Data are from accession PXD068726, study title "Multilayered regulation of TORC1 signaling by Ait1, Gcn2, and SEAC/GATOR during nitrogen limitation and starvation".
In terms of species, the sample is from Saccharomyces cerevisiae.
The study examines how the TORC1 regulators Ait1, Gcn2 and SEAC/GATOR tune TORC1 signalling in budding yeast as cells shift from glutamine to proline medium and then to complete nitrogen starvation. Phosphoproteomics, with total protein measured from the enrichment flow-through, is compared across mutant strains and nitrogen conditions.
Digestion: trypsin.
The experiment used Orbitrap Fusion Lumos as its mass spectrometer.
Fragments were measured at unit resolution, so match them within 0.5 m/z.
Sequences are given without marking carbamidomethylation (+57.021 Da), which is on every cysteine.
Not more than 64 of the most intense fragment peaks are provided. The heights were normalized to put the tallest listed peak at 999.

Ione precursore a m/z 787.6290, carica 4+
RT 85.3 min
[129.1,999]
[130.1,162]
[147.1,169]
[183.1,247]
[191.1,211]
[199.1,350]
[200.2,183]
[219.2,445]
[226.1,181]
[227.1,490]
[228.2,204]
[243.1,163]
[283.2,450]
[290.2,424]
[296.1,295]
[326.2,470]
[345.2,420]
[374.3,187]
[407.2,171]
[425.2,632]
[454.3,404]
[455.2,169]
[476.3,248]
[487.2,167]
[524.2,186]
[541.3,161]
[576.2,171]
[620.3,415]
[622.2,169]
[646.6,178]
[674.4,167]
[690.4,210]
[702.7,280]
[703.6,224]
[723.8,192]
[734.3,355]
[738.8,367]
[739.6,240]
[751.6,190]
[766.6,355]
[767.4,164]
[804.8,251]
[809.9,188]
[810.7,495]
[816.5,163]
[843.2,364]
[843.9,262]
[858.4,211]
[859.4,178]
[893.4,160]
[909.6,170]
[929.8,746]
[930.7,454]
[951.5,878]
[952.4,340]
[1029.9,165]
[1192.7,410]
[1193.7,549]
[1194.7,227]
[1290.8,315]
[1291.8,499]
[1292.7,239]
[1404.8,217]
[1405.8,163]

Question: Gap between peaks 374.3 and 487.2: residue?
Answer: Observed difference: 112.9. Matching residue: leucine or isoleucine (L/I). Residue mass: 113.1.

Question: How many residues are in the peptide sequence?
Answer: 26 residues long.

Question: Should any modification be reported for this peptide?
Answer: Yes (acetylation on the N-terminus, phosphorylation on S1 and phosphorylation on S3).

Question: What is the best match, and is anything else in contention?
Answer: [Acetyl]-S[Phospho]DS[Phospho]EVNQEAKPEVKPEVKPETHINLK - very strong, 99%

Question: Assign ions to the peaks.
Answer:
- y1-18, 129.1
- y1, 147.1
- b2-98, 227.1
- y2-17, 243.1
- y3, 374.3
- y8^2, 476.3
- y4, 487.2
- y16^3, 620.3
- b5-98, 622.2
- b17^3, 690.4
- y14^2, 816.5
- y22^3, 843.2
- y16^2, 929.8
- y8, 951.5
- y8+i, 952.4
- y12, 1404.8
- y12+i, 1405.8